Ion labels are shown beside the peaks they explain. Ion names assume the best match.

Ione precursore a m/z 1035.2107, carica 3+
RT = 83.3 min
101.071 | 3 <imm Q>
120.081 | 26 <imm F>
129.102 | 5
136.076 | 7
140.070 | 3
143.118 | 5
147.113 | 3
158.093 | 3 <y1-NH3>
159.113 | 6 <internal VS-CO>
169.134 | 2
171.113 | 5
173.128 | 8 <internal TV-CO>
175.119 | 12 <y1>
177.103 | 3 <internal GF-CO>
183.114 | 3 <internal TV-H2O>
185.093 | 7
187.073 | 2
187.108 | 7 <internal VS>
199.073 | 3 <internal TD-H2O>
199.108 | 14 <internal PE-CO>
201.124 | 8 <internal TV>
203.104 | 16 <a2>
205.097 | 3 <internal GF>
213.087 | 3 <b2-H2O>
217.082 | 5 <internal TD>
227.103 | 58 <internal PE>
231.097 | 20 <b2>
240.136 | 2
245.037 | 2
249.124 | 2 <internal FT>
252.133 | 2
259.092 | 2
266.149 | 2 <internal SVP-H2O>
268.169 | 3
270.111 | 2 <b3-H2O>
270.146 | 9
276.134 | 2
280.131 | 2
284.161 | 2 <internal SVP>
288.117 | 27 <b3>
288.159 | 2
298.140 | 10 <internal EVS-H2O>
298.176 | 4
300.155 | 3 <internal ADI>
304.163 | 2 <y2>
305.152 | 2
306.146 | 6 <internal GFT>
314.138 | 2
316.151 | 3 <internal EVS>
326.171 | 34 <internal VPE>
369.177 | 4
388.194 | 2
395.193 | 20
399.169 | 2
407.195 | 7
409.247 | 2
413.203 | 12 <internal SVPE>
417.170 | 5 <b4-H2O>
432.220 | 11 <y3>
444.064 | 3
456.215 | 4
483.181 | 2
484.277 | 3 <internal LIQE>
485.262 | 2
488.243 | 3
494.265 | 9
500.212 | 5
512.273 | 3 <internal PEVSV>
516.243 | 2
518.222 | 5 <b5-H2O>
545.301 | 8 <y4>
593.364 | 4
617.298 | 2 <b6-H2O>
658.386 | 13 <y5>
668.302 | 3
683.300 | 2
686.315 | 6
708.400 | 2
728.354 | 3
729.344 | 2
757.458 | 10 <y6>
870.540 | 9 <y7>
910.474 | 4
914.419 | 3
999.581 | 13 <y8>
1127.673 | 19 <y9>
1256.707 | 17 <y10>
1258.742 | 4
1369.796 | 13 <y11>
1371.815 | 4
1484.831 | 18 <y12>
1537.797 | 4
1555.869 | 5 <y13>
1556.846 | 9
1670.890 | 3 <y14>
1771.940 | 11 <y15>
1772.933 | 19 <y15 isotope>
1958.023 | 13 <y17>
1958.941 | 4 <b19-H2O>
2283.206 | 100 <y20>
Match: TEGFTVSVPEVSVTDADIEKELVLIQER
Estimated probability: 0.99
Other contenders: none found
Elemental formula: C136H223N33O49; Calculated mass: 3102.5972 Da; Share of listed intensity explained: 76%; From protein: Trigger factor (tig, A0AA87TGH7); Precursor neutral mass: 3102.610 Da; Order taken from the database: T1-E2, F4-V8, P9-V11, S12-V13

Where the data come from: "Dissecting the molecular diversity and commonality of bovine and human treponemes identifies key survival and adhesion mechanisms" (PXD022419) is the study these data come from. Protein cleavage by trypsin. The instrument used was Q Exactive.